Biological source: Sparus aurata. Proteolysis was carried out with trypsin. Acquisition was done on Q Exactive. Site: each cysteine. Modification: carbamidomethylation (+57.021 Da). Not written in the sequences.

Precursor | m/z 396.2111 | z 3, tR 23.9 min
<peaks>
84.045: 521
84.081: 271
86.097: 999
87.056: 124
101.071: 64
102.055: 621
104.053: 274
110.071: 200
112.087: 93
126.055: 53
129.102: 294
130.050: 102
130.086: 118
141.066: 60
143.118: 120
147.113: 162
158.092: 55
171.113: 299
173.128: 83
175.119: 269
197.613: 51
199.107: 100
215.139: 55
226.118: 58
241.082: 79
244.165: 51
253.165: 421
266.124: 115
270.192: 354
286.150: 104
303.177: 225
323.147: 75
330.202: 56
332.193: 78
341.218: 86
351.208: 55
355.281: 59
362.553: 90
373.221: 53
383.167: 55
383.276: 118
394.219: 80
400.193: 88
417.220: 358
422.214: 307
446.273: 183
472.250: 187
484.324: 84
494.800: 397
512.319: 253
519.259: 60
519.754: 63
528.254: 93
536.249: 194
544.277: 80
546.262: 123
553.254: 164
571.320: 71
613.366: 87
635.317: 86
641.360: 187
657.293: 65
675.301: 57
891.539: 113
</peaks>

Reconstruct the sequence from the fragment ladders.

Given a precursor m/z of 396.2111 and a charge of 3+, the neutral mass equals 1185.611 Da.

Start at 19.018 (water plus a proton) and follow the y series from the C-terminus:
y1 175.119: +156.101 = R
y2 303.177: +128.058 = Q
y3 417.220: +114.043 = N
y4 546.262: +129.042 = E
y5 675.301: +129.039 = E
Beyond the last y ion, up to the whole peptide (MH+): 511.32 = residues not identified by this step

b series, N-terminal end first, starting from the mass of a proton (1.007):
b2 270.192: +269.185 = maybe L/I + R; order not shown
b3 383.276: +113.084 = L/I
b4 512.319: +129.043 = E
b5 641.360: +129.041 = E

Sequence with mass gaps: [269.185]LEEENQR. Any L could be I.

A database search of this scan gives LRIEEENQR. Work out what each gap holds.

269.185 = LR (calculated 269.185)
Its calculated mass is 1185.610 Da, and the precursor gives 1185.611.

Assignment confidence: near certain
Peaks accounted for: y1 175.119, y2 303.177, y3 417.220, y4 546.262, y5 675.301, b2 270.192, b3 383.276, b4 512.319, b5 641.360, y1-NH3 158.092, y2-NH3 286.150, y3-NH3 400.193, y4-H2O 528.254, y5-H2O 657.293, b2-NH3 253.165, a3 355.281, a4 484.324, a5 613.366, imm(E-H2O) 84.045, imm(L/I) 86.097, imm(N) 87.056, imm(Q) 101.071, imm(E) 102.055, imm(R-NH3) 112.087